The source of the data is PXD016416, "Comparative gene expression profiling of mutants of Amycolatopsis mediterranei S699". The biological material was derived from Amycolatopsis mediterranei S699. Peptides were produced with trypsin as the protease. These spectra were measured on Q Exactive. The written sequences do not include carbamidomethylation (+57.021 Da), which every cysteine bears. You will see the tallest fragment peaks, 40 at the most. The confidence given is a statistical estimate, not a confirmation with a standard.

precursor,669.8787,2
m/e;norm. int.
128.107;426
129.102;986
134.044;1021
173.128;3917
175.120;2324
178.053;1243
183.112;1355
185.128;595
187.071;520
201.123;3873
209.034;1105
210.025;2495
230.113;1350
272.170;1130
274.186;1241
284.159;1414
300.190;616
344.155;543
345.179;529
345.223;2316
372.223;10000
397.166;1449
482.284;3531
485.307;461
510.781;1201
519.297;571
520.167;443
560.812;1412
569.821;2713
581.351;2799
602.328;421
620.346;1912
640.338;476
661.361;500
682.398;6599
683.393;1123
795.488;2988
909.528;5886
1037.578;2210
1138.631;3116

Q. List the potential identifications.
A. VTTQNLTVHAVR (0.99)

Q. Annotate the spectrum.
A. y6 (682.398) | y8 (909.528) | a2 (173.128) | b2 (201.123) | y4 (482.284) | y10 (1138.631) | y7 (795.488) | y5 (581.351) | y10^2 (569.821) | y1 (175.120) | y3 (345.223) | y9 (1037.578) | y11^2 (620.346) | b3-H2O (284.159) | y10-H2O^2 (560.812) | b2-H2O (183.112) | int(TQ) (230.113) | y2 (274.186) | y9-NH3^2 (510.781) | y9^2 (519.297) | int(TQN) (344.155) | p-NH3^2 (661.361) | b6-NH3 (640.338)

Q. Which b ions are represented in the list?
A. b2.

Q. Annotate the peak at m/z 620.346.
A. The ion y11^2 gives the peak at m/z 620.346; it corresponds to the last 11 residues (TTQNLTVHAVR), charge 2+.